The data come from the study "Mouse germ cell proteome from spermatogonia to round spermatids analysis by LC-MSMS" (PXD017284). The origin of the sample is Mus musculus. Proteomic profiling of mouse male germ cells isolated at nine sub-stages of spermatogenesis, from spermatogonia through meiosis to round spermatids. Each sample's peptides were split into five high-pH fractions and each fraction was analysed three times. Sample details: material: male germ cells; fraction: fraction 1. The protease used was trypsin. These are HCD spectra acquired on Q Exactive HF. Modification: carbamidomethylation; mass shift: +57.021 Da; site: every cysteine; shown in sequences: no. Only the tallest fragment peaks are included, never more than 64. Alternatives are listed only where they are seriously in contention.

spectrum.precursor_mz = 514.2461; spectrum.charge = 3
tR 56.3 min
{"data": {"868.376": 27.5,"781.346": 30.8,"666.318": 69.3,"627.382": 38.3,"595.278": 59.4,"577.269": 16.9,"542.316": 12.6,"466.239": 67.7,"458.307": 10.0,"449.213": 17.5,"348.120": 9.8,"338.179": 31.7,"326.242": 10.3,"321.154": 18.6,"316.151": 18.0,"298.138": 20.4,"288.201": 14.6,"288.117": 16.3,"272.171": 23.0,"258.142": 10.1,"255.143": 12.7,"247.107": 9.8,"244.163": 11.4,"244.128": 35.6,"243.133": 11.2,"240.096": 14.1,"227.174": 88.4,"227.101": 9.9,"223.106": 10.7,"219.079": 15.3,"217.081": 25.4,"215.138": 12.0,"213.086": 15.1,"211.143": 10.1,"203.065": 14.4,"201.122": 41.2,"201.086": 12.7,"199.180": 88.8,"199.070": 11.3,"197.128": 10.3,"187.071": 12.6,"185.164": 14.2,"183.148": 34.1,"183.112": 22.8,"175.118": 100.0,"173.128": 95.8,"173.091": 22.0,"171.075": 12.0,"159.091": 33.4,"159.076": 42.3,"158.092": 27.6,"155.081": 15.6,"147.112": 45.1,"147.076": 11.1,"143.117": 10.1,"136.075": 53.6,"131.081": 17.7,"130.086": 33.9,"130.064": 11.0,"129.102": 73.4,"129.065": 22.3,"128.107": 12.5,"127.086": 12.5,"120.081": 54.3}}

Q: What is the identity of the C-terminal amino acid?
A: R, arginine.

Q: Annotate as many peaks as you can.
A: 175.118 y1+, 338.179 y2+, 466.239 y3+, 595.278 y4+, 666.318 y5+, 781.346 y6+, 868.376 y7+, 227.174 b2+, 326.242 b3+, 542.316 b5+, 158.092 y1-NH3+, 321.154 y2-NH3+, 449.213 y3-NH3+, 577.269 y4-H2O+, 199.180 a2+, 159.076 internal DA-CO, 173.091 internal AE-CO, 173.128 internal VT-CO, 183.112 internal VT-H2O, 187.071 internal DA, 199.070 internal TD-H2O, 201.086 internal AE, 201.122 internal VT, 203.065 internal SD, 217.081 internal TD, 219.079 internal MS, 298.138 internal VTD-H2O, 316.151 internal VTD, 348.120 internal TDM, 136.075 imm Y

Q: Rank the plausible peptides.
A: LLVTDMSDAEQYR
Confidence: confident

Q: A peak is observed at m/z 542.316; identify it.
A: The ion b5+ accounts for m/z 542.316: the first 5 residues (LLVTD), charge 1+.

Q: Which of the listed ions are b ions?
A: b2, b3 and b5.

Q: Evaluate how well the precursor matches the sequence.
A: The calculated m/z is 514.2486, so the error is -4.8 ppm.

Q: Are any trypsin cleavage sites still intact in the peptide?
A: Zero.